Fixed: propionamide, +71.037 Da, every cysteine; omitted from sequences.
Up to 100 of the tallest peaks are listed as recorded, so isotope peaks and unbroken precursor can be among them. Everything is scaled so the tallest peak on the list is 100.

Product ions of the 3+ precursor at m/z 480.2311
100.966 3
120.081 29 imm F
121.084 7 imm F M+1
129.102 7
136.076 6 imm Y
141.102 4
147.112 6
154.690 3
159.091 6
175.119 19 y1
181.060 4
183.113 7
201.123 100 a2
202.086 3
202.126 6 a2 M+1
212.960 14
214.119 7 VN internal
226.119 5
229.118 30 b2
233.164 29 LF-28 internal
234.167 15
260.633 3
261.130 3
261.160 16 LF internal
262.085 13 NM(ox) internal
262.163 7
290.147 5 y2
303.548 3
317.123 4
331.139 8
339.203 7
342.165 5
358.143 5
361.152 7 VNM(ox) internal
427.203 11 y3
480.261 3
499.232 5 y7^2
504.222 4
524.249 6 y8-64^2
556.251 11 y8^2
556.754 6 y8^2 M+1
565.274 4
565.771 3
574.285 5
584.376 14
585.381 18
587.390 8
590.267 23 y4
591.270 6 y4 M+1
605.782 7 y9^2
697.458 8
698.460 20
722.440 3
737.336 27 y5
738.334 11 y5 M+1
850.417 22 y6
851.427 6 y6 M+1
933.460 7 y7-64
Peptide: DLVNM(ox)LFYHDR, 0.99
Modified residues: oxidation on M5; Molecular formula: C64H95N17O19S; Calculated mass: 1437.6711 Da; Precursor mass error: +0.3 ppm; Share of listed intensity explained: 66%; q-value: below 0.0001; Species: Bos taurus; Neutral mass: 1437.671 Da; Stretches of unproven order: D1-L2

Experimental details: Sample species: Bos taurus. Sample conditions: strain: German Holstein; material: kidney cortex and medulla; medium: total mixed ration, 15% crude protein. Digestion protease: trypsin. Data were collected on Q Exactive HF.